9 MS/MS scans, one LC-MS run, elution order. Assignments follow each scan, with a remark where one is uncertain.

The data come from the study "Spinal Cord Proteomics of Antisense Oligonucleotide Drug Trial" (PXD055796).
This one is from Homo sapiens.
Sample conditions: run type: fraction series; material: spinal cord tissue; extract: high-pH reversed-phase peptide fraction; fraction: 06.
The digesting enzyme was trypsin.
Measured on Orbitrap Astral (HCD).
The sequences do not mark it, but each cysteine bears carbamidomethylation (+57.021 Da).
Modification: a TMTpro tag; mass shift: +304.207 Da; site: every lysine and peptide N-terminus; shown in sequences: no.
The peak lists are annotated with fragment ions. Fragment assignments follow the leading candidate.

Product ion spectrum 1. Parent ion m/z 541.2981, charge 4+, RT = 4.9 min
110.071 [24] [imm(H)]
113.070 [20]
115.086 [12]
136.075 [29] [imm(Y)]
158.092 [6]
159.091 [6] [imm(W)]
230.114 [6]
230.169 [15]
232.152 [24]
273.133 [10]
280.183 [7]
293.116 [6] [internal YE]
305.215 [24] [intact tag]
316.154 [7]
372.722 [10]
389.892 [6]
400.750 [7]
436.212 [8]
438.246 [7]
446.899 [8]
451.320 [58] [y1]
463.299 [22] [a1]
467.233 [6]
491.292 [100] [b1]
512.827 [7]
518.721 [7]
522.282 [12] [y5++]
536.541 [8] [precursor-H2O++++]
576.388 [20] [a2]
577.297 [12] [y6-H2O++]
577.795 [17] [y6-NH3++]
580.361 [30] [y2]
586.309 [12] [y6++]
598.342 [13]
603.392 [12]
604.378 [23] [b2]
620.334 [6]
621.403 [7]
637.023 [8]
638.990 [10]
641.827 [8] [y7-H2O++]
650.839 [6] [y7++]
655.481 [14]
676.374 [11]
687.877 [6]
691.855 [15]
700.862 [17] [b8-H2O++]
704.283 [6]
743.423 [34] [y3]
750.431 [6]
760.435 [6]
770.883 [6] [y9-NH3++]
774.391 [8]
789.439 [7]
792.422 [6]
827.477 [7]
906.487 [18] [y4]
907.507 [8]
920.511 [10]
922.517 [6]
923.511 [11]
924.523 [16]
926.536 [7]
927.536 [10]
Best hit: WIRTQ[Deamidated]QHYYEK as its M+1 isotope
Assignment confidence: 0.60
Alternatives: WIRTQQ[Deamidated]HYYEK as its M+1 isotope (confidence 0.25)

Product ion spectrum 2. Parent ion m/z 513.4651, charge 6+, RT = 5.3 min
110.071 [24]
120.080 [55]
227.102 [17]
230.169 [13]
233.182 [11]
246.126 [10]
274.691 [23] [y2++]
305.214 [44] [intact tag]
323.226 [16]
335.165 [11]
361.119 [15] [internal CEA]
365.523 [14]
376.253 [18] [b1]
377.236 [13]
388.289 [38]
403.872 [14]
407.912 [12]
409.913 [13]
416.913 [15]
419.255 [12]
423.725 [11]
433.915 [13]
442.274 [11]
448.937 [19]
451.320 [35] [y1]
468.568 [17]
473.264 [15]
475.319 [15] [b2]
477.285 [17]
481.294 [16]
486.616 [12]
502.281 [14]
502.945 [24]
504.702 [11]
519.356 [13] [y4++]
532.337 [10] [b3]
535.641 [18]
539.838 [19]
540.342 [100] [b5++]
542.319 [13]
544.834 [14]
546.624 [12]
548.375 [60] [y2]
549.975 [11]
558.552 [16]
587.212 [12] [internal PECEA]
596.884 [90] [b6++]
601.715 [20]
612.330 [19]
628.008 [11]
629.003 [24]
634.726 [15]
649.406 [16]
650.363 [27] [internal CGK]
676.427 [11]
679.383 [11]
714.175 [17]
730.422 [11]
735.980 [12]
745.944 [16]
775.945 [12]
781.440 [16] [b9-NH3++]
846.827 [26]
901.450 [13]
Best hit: AVGDKLPECEAVCGKPK as its M+1 isotope
Assignment confidence: 0.99

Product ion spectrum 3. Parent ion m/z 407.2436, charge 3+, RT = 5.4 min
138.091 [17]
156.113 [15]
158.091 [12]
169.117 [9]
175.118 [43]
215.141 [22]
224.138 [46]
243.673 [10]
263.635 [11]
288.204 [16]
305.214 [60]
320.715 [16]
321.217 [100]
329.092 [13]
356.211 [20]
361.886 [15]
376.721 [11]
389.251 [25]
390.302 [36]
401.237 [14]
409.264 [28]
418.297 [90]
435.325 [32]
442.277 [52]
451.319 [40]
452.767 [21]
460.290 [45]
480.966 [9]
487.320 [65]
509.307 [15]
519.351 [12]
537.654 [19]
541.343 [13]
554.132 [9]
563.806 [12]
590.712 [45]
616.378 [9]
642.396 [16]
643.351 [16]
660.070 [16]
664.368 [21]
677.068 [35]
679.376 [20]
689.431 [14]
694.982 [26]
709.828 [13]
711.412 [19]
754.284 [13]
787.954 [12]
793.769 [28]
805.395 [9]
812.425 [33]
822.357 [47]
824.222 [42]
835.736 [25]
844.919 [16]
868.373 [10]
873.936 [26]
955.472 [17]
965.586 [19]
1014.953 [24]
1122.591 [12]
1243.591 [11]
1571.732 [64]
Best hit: no peptide assigned

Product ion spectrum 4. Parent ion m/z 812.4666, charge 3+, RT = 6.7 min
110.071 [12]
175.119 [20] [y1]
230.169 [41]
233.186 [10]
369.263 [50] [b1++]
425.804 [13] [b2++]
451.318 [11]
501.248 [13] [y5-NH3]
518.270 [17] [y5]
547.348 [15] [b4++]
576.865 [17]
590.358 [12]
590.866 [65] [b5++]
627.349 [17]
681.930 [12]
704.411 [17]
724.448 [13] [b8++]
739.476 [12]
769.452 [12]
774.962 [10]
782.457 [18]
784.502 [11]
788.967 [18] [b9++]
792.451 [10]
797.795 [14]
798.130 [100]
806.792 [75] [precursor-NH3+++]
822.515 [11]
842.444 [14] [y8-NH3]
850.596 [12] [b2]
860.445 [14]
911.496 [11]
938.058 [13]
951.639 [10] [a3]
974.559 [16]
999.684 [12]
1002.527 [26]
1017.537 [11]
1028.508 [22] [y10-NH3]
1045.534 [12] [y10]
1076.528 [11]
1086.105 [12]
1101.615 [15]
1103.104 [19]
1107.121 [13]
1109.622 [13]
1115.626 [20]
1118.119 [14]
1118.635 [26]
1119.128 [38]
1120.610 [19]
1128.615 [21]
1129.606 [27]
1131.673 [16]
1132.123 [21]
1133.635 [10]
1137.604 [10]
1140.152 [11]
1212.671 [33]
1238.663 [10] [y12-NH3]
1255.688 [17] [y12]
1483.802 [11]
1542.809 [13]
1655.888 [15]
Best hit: KLENSPLGEALR[Deamidated]SGQAR
Assignment confidence: 0.85
Alternatives: something else (confidence 0.15)

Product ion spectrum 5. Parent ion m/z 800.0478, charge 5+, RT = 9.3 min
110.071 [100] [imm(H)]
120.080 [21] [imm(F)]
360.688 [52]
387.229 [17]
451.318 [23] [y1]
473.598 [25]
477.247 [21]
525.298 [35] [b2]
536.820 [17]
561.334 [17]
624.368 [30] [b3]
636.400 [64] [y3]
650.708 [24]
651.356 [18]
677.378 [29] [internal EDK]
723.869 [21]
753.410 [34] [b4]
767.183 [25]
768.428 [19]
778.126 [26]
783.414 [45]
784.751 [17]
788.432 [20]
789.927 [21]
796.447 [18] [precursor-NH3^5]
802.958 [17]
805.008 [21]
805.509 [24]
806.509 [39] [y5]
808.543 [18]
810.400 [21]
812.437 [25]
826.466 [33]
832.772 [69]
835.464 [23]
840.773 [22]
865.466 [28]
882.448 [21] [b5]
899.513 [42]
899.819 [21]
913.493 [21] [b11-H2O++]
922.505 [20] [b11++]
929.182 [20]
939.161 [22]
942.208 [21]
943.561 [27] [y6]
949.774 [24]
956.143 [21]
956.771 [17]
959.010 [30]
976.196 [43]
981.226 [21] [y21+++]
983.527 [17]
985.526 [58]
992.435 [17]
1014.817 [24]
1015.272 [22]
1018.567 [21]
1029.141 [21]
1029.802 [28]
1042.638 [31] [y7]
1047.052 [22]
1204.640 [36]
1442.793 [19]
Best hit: GYVEEATLEDKPSQTTHIVFVVHGIGQK as its M+1 isotope
Assignment confidence: 0.90

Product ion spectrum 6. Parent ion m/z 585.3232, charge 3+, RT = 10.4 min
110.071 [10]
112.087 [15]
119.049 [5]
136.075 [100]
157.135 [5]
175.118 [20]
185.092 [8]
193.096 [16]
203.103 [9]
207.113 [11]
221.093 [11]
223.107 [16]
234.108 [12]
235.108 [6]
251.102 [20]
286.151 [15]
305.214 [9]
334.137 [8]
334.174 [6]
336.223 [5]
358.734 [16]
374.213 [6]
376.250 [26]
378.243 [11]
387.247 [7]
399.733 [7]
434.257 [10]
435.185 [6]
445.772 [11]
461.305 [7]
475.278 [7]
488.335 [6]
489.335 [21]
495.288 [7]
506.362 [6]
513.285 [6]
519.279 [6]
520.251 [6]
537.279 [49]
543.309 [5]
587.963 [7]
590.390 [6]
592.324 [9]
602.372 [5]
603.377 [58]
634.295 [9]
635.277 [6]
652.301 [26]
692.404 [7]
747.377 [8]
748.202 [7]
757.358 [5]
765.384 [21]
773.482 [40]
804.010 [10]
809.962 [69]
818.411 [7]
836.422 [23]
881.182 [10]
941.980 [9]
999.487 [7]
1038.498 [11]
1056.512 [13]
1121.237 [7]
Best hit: no reliable match

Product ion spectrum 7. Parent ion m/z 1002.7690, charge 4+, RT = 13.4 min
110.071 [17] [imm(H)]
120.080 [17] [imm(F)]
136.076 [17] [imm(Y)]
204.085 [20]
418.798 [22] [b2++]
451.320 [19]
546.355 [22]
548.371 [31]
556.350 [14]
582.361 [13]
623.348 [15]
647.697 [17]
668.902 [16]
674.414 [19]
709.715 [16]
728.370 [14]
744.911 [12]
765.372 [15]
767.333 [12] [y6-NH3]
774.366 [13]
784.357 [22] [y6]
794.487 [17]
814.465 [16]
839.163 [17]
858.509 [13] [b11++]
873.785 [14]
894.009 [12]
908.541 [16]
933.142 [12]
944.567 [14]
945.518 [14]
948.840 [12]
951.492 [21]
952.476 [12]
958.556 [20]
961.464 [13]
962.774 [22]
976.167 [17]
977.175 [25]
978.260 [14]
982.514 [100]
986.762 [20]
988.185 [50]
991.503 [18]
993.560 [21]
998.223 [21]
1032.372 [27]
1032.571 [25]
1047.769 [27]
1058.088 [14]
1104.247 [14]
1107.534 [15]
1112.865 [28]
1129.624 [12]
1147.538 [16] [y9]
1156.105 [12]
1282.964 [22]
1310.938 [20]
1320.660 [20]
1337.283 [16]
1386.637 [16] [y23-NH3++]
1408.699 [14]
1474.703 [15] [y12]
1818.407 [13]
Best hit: KVPDGLPSALEQLYM[Oxidation]EHNNVYTVPDSYFR as its M+1 isotope
Assignment confidence: 0.55
Alternatives: something else (confidence 0.45)

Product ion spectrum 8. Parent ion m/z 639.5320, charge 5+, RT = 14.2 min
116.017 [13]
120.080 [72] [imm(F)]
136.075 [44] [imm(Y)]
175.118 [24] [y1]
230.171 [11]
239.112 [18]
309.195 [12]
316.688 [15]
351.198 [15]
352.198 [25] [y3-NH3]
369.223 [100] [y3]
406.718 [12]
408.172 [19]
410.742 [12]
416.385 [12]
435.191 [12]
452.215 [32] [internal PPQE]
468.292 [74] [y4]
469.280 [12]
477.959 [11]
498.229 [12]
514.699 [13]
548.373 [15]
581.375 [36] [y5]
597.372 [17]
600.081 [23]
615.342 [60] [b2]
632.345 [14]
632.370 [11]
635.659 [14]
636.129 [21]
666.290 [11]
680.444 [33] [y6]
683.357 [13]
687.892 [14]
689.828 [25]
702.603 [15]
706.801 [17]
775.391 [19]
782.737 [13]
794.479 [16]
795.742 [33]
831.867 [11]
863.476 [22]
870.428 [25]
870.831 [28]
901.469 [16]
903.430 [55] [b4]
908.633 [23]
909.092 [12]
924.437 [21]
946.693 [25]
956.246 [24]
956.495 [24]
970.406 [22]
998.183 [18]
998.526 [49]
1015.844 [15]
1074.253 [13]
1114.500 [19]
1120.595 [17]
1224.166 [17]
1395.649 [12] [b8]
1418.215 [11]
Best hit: YFCQLYTDPPQESYTTITVLVPPR as its M+1 isotope
Assignment confidence: 0.90

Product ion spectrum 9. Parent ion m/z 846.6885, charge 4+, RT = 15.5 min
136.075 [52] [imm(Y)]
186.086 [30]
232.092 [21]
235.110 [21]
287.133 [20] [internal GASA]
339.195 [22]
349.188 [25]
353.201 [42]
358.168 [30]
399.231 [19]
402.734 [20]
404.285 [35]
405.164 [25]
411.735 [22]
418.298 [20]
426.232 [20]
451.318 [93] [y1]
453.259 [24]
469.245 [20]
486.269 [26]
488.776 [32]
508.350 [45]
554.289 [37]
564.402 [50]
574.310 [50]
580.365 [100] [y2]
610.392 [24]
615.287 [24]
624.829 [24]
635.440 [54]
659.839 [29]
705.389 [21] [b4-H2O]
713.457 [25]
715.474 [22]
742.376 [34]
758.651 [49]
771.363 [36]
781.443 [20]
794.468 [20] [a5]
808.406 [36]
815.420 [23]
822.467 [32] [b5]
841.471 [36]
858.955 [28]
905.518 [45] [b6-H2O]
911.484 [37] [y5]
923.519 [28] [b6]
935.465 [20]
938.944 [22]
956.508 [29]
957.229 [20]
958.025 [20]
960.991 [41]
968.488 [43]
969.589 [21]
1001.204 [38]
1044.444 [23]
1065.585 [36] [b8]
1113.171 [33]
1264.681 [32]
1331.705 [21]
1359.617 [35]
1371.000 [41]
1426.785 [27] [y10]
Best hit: PYGTVTAANSSFLTDGASAMLIMAEEK
Assignment confidence: 0.90